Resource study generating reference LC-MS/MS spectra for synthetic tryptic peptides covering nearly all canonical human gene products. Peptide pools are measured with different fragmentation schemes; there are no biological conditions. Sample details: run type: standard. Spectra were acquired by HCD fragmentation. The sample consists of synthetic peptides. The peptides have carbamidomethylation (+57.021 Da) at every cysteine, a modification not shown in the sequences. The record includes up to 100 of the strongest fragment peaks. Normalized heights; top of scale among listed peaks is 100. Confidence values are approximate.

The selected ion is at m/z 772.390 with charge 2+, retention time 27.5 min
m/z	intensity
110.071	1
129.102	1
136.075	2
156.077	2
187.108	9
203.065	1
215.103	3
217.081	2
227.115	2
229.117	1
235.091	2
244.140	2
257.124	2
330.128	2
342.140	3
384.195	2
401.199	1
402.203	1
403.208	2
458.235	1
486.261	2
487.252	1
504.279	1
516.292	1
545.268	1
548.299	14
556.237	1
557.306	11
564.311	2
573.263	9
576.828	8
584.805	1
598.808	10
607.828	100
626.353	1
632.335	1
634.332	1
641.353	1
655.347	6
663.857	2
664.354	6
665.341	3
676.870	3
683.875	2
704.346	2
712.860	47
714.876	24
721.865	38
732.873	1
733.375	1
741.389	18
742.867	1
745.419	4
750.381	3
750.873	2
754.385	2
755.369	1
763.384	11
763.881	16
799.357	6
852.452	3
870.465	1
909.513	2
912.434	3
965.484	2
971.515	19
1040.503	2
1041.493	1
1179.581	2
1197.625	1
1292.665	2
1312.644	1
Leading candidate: DVDSRPEIQRLDT [0.99]
Calculated mass: 1542.7638 Da
Share of listed intensity explained: 67%
Cleavages seen: 11 of 12
Observed mass: 1542.765 Da
Ion assignments:
187.108,a2
203.065,int DS
215.103,b2
217.081,y2-18
229.117,int LD
235.091,y2
244.140,int SR
330.128,b3
458.235,int VDSR
486.261,y8^2
487.252,y4-17
504.279,y4
545.268,a5
556.237,b5-17
564.311,y9^2
573.263,b5
598.808,b10^2
607.828,y10^2
632.335,y5
655.347,b11^2
665.341,y11^2
704.346,b12-17^2
712.860,b12^2
714.876,y12^2
745.419,y6
763.384,precursor-18^2
763.881,precursor-17^2
799.357,b7
912.434,b8
971.515,y8
1040.503,b9
1179.581,b10-17
1197.625,y10-17
1292.665,b11-17
1312.644,y11-17